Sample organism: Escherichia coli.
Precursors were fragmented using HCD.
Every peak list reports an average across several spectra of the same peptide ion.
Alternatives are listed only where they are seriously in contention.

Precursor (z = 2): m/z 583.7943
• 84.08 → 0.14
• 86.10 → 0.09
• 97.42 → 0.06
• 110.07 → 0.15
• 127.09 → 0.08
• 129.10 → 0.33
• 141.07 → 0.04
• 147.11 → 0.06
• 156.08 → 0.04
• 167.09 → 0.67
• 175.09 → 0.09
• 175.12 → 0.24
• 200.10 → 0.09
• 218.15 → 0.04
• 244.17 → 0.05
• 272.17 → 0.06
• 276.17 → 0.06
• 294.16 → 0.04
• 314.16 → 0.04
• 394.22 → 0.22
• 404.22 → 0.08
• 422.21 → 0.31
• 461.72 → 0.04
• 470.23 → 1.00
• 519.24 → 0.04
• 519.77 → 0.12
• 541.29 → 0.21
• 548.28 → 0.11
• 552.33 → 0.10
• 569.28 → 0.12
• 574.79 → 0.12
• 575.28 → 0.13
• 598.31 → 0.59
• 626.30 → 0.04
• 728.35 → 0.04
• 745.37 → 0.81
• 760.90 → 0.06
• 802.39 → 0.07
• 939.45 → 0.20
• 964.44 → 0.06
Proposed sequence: AGVH[Carbamidomethyl]FGHQTR (prob. 0.99)
Mods: carbamidomethylation on H4; Formula: C50H75N19O14; Calculated mass: 1165.5741 Da; Explained intensity: 68%; Protein's organism: Escherichia coli; Residues the ladder does not order: none
Peak labels: H immonium (110.07); y1 (175.12); y2 (276.17); int VH[Carbamidomethyl] (294.16); a4 (394.22); y3 (404.22); b4 (422.21); y7-NH3(2+) (461.72); y7(2+) (470.23); y8(2+) (519.77); y4 (541.29); y9(2+) (548.28); b5 (569.28); p-H2O(2+) (574.79); p-NH3(2+) (575.28); y5 (598.31); b6 (626.30); y6-NH3 (728.35); y6 (745.37); y7 (939.45)